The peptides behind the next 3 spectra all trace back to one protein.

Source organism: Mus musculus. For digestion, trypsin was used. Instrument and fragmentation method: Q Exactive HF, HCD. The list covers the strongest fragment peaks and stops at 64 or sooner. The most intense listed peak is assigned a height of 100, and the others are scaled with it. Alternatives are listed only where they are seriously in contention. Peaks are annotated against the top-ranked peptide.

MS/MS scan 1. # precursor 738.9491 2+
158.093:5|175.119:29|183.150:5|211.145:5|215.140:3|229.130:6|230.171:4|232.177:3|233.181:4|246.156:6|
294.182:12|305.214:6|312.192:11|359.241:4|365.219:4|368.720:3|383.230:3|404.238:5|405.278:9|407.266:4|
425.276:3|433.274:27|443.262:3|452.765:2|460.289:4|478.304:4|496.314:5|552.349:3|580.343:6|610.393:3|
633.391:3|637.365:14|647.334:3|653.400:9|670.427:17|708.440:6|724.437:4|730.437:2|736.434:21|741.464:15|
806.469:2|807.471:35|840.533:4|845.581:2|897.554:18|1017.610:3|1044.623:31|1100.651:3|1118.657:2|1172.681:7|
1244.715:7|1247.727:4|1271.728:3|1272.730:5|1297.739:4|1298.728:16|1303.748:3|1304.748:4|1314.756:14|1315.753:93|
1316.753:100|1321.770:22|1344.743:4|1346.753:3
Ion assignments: 175.119 [y1]; 246.156 [y2]; 359.241 [y3]; 460.289 [y4]; 670.427 [y6]; 741.464 [y7]; 840.533 [y8]; 897.554 [y9]; 1044.623 [y10]; 433.274 [b1]; 580.343 [b2]; 637.365 [b3]; 736.434 [b4]; 807.471 [b5]; 1017.610 [b7]; 1118.657 [b8]; 158.093 [y1-NH3]; 229.130 [y2-NH3]; 443.262 [y4-NH3]; 653.400 [y6-NH3]; 724.437 [y7-NH3]; 1100.651 [b8-H2O]; 405.278 [a1]; 552.349 [a2]; 708.440 [a4]; 730.437 [precursor-NH3^2+]; 183.150 [internal PL-CO]; 211.145 [internal PL]; 215.140 [internal LT]; 294.182 [internal PLT-H2O]; 312.192 [internal PLT]; 383.230 [internal APLT]; 425.276 [internal PLTI]; 496.314 [internal PLTIA]; 305.214 [tag ion]
Peptide: [TMTpro]-QFGVAPLTIAR
Certainty: 99%

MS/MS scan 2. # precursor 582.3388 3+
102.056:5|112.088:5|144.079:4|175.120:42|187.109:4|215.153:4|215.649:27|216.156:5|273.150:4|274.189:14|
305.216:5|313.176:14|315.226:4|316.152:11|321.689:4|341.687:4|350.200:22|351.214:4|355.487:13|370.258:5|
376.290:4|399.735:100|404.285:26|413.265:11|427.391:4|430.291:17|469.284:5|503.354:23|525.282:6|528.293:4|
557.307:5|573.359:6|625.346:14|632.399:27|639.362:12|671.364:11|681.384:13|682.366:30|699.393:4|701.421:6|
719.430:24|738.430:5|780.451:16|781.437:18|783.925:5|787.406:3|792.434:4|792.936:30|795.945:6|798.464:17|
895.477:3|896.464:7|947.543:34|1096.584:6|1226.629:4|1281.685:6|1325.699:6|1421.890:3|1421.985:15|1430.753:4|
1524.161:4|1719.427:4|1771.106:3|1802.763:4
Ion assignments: 175.120 [y1]; 274.189 [y2]; 430.291 [y3]; 215.649 [y3^2+]; 321.689 [y5^2+]; 699.393 [y6]; 350.200 [y6^2+]; 798.464 [y7]; 399.735 [y7^2+]; 557.307 [y10^2+]; 671.364 [y12^2+]; 404.285 [b1]; 503.354 [b2]; 632.399 [b3]; 719.430 [b4]; 947.543 [b6]; 413.265 [y3-NH3]; 528.293 [y4-NH3]; 625.346 [y5-NH3]; 313.176 [y5-NH3^2+]; 681.384 [y6-H2O]; 682.366 [y6-NH3]; 341.687 [y6-NH3^2+]; 780.451 [y7-H2O]; 781.437 [y7-NH3]; 895.477 [y8-H2O]; 896.464 [y8-NH3]; 1096.584 [y10-NH3]; 701.421 [b4-H2O]; 376.290 [a1]; 316.152 [internal VES]; 102.056 [imm E]; 112.088 [imm R-NH3]; 305.216 [tag ion]
Peptide: [TMTpro]-VVESLDVGPDRVR
Certainty: 99%

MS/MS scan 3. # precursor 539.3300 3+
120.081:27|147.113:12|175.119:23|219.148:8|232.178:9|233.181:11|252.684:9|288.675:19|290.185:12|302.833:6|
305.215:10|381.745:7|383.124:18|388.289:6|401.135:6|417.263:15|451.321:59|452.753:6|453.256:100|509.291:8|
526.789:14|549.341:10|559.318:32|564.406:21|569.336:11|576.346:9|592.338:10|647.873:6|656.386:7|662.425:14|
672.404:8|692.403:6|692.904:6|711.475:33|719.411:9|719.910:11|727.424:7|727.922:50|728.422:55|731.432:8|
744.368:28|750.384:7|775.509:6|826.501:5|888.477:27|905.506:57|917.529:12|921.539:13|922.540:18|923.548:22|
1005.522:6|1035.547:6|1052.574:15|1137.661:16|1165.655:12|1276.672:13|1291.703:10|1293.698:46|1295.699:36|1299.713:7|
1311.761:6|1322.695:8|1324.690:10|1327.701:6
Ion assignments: 451.321 [y1]; 564.406 [y2]; 711.475 [y3]; 826.501 [y4]; 576.346 [b2]; 288.675 [b2^2+]; 905.506 [b5]; 453.256 [b5^2+]; 1052.574 [b6]; 526.789 [b6^2+]; 1165.655 [b7]; 1137.661 [y7-H2O]; 569.336 [y7-H2O^2+]; 559.318 [b2-NH3]; 672.404 [b3-NH3]; 888.477 [b5-NH3]; 1035.547 [b6-NH3]; 120.081 [imm F]; 305.215 [tag ion]
Peptide: [TMTpro]-RDLTDFLK[TMTpro]
Certainty: 98%

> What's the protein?
Collagen alpha-3(VI) chain (Col6a3, E9PWQ3).